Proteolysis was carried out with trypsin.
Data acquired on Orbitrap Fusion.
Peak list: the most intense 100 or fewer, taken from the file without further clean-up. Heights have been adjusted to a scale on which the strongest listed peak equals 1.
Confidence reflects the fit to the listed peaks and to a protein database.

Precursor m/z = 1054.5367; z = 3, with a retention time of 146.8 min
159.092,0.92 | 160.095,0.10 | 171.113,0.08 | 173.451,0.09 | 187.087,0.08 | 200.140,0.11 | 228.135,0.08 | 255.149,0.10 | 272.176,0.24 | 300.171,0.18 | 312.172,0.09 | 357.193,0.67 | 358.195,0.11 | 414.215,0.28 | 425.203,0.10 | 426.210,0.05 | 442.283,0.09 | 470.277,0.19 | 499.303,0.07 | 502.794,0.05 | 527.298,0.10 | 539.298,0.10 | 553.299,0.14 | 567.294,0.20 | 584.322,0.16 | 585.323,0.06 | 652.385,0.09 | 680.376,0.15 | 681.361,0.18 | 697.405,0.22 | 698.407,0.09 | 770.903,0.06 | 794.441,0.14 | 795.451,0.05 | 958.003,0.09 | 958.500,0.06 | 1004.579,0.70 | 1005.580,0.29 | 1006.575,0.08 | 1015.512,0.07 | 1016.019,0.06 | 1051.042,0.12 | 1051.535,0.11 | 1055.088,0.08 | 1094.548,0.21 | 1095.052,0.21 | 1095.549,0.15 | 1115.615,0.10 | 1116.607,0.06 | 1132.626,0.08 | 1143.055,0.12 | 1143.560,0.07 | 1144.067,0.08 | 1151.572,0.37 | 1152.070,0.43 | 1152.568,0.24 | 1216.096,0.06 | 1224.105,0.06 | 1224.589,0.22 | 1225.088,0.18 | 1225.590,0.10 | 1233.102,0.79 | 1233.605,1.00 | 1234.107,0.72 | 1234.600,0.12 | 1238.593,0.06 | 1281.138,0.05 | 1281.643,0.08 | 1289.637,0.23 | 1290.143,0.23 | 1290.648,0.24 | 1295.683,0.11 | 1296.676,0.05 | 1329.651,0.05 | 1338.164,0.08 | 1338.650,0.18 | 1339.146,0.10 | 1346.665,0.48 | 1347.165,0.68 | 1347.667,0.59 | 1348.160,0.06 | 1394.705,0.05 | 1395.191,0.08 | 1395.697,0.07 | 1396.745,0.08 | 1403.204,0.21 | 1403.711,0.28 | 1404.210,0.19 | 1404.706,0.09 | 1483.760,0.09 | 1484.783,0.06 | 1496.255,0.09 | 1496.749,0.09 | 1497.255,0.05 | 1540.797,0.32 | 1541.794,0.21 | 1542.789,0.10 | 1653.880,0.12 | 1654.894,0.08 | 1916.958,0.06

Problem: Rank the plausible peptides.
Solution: AVWLNIYNSADNFLGSTYQPLLQKYDK (prob. 0.99)

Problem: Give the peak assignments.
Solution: 1233.61 [y(21)^2 iso1], 159.09 [Imm-W], 1233.10 [y(21)^2], 1234.11 [y(21)^2 iso2], 1004.58 [y(8)], 1347.17 [y(23)^2 iso1], 357.19 [b(3)], 1347.67 [y(23)^2 iso2], 1346.67 [y(23)^2], 1152.07 [y(20)^2 iso1], 1151.57 [y(20)^2], 1540.80 [y(13)], 1005.58 [y(8) iso1], 1403.71 [y(24)^2 iso1], 414.22 [internal WLN], 1290.65 [y(22)^2 iso2], 1152.57 [y(20)^2 iso2], 272.18 [internal WL-28], 1290.14 [y(22)^2 iso1], 1289.64 [y(22)^2], 1224.59 [y(21)-17^2], 697.41 [b(6)], 1095.05 [y(19)^2 iso1], 1403.20 [y(24)^2], 1541.79 [y(13) iso1], 1094.55 [y(19)^2], 567.29 [b(5)-17], 1404.21 [y(24)^2 iso2], 470.28 [b(4)], 1225.09 [y(21)-17^2 iso1], 681.36 [y(5)], 300.17 [internal WL], 584.32 [b(5)], 680.38 [b(6)-17], 1095.55 [y(19)^2 iso2], 553.30 [y(4)], 794.44 [y(6)], 1653.88 [y(14)], 1051.04 [y(18)^2], 1234.60 [y(21)^2 iso3], 1143.06 [y(20)-17^2], 1295.68 [y(10)], 358.20 [b(3) iso1], 1051.54 [y(18)^2 iso1], 200.14 [internal LN-28], 425.20 [y(3)], 1225.59 [y(21)-17^2 iso2], 1542.79 [y(13) iso2], 1115.62 [y(9)-17], 160.10 [Imm-W iso1], 527.30 [internal WLNI], 1496.75 [y(25)^2 iso1], 958.00 [y(16)^2], 1483.76 [y(12)], 698.41 [b(6) iso1], 442.28 [a(4)], 1496.26 [y(25)^2], 1404.71 [y(24)^2 iso3], 228.14 [internal LN], 171.11 [b(2)], 1338.16 [y(23)-17^2], 1281.64 [y(22)-17^2 iso1], 1654.89 [y(14) iso1], 1132.63 [y(9)], 1144.07 [y(20)-17^2 iso2], 1006.58 [y(8) iso2], 1396.75 [y(11)], 1015.51 [y(17)^2], 1143.56 [y(20)-17^2 iso1], 1016.02 [y(17)^2 iso1], 958.50 [y(16)^2 iso1], 1224.11 [y(21)-18^2], 1348.16 [y(23)^2 iso3], 770.90 [y(13)^2], 585.32 [b(5) iso1], 426.21 [y(3) iso1], 1281.14 [y(22)-17^2], 1296.68 [y(10) iso1], 1394.71 [y(24)-17^2], 502.79 [y(8)^2], 1497.26 [y(25)^2 iso2]

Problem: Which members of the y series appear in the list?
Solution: y3, y4, y5, y6, y8, y9, y10, y11, y12, y13, y14, y16, y17, y18, y19, y20, y21, y22, y23, y24 and y25.

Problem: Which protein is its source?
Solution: Sugar-binding protein (WMQ36_28055, A0ABV1DFM2, Enterocloster hominis), residues 76 to 102.

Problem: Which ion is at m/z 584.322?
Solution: The signal at m/z 584.322 corresponds to b(5), namely the first 5 residues (AVWLN), charge 1+.